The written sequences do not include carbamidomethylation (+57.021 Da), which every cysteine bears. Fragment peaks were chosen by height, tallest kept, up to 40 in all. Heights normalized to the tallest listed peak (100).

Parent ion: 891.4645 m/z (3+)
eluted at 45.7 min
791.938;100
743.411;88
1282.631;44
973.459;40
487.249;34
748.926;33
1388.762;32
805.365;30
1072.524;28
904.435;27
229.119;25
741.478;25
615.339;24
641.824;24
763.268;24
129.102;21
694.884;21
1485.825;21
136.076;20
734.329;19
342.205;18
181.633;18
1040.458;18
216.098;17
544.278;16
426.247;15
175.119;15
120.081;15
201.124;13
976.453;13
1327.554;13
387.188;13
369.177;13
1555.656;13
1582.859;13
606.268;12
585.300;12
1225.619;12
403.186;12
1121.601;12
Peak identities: {"y1+": 175.12, "y10+": 1121.60, "y13+": 1388.76, "y13++": 694.88, "y14+": 1485.83, "y14++": 743.41, "y15+": 1582.86, "y15++": 791.94, "b5+": 606.27, "b6+": 734.33, "b7+": 805.37, "b7++": 403.19, "b8+": 904.44, "b9-H2O+": 973.46, "b10-H2O+": 1072.52, "SL internal": 201.12, "GLES internal": 387.19, "F immonium": 120.08}
Top hit: [Gln->pyro-Glu]-QQHQTQAVSVPPPGLESFSSLAKPR
Chance of being right: 90%
Modified residues: cyclisation to pyroglutamate on the N-terminus; Formula: C118H186N34O37; Theoretical neutral mass: 2671.3718 Da; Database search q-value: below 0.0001; Source protein: Ubiquitin-associated protein 2 (Ubap2, Q91VX2); Location: 443-467; Neutral mass: 2671.372 Da

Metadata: The sample is from Mus musculus. Recorded for this sample: material: keratinocytes; genotype: Cre-inducible TurboID-MAP3K1 transgenic. Enzyme: trypsin. The mass spectrometer used was Orbitrap Eclipse, with HCD as the fragmentation method.